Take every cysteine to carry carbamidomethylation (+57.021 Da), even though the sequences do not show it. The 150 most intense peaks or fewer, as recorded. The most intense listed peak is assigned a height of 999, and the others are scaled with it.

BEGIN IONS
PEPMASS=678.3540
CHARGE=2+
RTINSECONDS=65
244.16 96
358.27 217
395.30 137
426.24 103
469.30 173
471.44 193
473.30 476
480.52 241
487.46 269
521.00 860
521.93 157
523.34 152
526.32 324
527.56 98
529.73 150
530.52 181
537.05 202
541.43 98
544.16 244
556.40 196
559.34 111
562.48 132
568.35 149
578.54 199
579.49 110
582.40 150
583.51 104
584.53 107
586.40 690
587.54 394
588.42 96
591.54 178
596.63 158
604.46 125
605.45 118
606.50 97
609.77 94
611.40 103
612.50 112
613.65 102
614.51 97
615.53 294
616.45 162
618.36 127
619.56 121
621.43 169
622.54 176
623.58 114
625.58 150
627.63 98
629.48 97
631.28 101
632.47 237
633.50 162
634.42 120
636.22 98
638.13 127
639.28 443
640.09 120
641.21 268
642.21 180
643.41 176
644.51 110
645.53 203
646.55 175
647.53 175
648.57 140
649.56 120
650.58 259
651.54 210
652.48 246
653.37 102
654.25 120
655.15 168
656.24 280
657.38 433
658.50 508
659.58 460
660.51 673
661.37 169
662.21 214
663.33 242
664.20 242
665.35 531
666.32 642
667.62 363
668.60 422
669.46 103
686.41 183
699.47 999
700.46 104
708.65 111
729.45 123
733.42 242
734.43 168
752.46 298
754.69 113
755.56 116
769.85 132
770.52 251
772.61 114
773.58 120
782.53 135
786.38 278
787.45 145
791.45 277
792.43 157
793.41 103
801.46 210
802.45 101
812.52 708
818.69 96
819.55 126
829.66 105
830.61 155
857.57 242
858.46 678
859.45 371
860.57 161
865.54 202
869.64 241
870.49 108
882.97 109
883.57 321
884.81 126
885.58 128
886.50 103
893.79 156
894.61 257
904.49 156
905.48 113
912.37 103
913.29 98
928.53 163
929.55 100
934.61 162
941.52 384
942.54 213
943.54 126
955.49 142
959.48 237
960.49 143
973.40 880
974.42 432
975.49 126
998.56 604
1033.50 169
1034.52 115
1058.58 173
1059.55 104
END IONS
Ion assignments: 244.16: y2 +PK, 473.30: y4 +DN, 586.40: y5 +I, 699.47: y6 +L, 812.52: y7 +I, 941.52: y8 +E, 657.38: b6, 770.52: b7 +L, 883.57: b8 +I, 526.32: b5-H2O, 752.46: b7-H2O, 865.54: b8-H2O, 358.27: y3 or b3, 998.56: y9 or b9, 700.46: y6 M+1, 942.54: y8 M+1
Interpretation: Q[Deamidated]DIGEILIDNPK [secure]
Mods: deamidation on Q1
Calculated monoisotopic mass: 1354.6980 Da
Intensity explained: 19%
Bonds covered: 6 of 11
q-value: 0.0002
Observed mass: 1354.693 Da

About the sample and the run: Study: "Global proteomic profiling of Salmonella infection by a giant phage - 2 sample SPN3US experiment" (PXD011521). Enzyme: trypsin. Mass spectrometer used: LTQ Orbitrap Velos. Fragment tolerance: 0.5 m/z.